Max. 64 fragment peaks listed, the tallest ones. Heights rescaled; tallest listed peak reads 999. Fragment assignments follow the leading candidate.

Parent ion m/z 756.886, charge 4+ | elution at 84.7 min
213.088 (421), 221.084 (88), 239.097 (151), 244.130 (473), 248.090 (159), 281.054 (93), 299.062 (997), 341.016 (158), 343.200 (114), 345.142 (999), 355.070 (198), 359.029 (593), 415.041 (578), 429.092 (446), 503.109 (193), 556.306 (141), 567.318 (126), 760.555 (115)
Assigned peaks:
ion	m/z
y2 +DN	248.09
y3 +P	345.14
b3 +TAA	244.13
b4 +V	343.20
b7 +AAA	556.31
int(PVAAVE)	567.32
Top candidate: TAAVAAAPVAAVEAVEFTQQPIAEWSAPDN (prob. 0.60)
Neutral mass: 3023.515 Da

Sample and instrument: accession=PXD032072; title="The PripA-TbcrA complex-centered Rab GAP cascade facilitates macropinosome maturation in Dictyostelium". The sample comes from Dictyostelium discoideum. The digest was prepared with trypsin. The peptide ions were fragmented by HCD; the mass spectrometer was Q Exactive.